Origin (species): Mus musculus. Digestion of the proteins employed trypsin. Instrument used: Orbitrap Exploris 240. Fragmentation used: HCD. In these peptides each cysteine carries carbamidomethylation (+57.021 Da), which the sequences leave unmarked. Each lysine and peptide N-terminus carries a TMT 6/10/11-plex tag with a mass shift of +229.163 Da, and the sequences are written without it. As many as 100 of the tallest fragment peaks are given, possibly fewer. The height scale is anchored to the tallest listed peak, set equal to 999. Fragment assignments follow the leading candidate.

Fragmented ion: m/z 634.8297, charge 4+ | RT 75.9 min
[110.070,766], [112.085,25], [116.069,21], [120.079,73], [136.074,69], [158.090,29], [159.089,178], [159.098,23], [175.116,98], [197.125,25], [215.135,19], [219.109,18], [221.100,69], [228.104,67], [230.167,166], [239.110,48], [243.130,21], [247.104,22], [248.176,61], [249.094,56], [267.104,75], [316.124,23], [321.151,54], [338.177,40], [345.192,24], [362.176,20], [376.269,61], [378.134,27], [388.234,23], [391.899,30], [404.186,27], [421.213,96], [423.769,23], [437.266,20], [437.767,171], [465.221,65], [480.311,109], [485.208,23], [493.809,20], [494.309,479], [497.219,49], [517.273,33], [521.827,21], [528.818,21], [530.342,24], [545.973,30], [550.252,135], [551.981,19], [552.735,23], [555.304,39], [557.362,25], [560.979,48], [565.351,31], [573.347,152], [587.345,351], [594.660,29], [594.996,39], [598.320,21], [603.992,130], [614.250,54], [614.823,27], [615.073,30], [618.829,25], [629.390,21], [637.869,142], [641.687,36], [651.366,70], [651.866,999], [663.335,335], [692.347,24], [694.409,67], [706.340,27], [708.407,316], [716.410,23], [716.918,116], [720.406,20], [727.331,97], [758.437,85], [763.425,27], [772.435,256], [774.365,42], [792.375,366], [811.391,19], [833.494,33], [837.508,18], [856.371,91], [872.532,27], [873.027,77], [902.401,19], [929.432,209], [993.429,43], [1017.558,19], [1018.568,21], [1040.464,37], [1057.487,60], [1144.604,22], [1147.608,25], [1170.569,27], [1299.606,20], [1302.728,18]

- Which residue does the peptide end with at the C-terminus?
  Arginine, R.

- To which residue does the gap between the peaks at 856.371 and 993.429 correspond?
  It works out to 137.058, which fits histidine (H) (residue mass 137.059).

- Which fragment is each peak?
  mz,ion
175.116,y1
338.177,y2
485.208,y3
614.250,y4
727.331,y5
856.371,y6
993.429,y7
497.219,y7^2
388.234,b2
517.273,b3
437.767,b4^2
494.309,b5^2
587.345,b6^2
1302.728,b7
651.866,b7^2
708.407,b8^2
772.435,b9^2
560.979,b10^3
603.992,b11^3
641.687,b12^3
158.090,y1-17
321.151,y2-17
421.213,y3-64
550.252,y4-64
663.335,y5-64
792.375,y6-64
929.432,y7-64
465.221,y7-64^2
1057.487,y8-64
552.735,y8-17^2
1170.569,y9-64
1299.606,y10-64
763.425,b9-18^2
618.829,precursor-64^4
215.135,internal EL-28
239.110,internal HE-28
243.130,internal EL
249.094,internal HE-18
267.104,internal HE
316.124,internal WE
110.070,immonium H
112.085,immonium R-17
136.074,immonium Y
159.089,immonium W
230.167,cleaved tag

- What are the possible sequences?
  * SAEKLWELQHEIEM[Oxidation]YR | 99%

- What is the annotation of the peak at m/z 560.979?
  At m/z 560.979 the ion is b10^3, which denotes the first 10 residues (SAEKLWELQH), charge 3+.

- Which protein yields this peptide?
  Fatty-acid amide hydrolase 1 (Faah, O08914), residues 440 to 455.